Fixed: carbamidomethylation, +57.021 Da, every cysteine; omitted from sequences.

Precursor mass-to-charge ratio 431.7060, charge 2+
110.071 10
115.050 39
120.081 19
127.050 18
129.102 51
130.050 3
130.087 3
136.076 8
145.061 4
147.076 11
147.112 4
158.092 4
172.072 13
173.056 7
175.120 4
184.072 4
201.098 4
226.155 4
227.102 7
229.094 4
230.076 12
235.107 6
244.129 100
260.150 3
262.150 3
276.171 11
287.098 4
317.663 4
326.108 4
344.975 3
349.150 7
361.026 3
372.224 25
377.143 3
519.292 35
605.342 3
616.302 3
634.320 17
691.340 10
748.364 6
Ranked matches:
1) GGGGDFKPQ (confidence 0.99)
Modifications: none | Formula: C37H55N11O13 | Theoretical neutral mass: 861.3981 Da | Explained intensity: 73% | Cleavages seen: 7 of 8 | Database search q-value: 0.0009 | Measured neutral mass: 861.397 Da | Order taken from the database: none
Ions assigned:
| m/z | ion |
|---|---|
| 115.050 | b2 |
| 120.081 | Imm-F |
| 130.050 | y1-NH3 |
| 145.061 | int(GD-CO) |
| 147.076 | y1 |
| 172.072 | b3 |
| 173.056 | int(GD) |
| 201.098 | a4 |
| 226.155 | int(KP) |
| 227.102 | y2-NH3 |
| 229.094 | b4 |
| 230.076 | int(GGD) |
| 244.129 | y2 |
| 260.150 | y4++ |
| 276.171 | int(FK) |
| 287.098 | int(GGGD) |
| 317.663 | y5++ |
| 326.108 | b5-H2O |
| 372.224 | y3 |
| 377.143 | int(GGDF) |
| 519.292 | y4 |
| 616.302 | y5-H2O |
| 634.320 | y5 |
| 691.340 | y6 |
| 748.364 | y7 |

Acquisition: Organism of origin: Mus musculus. The study asks how FBXL6 overexpression in hepatocytes drives hepatocellular carcinoma by profiling ubiquitinated proteins. Liver tissues were compared: normal liver, tumour-adjacent tissue and HCC tumours from Fbxl6 LSL;Alb-Cre and Alb-Cre mice, with two replicates per tissue group. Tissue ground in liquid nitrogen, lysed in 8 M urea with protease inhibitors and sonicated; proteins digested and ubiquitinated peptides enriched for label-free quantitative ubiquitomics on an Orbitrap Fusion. Recorded for this sample: material: liver tissue; health: tumour-adjacent tissue. enzyme=trypsin. The instrument was Orbitrap Fusion, and the fragmentation method was HCD.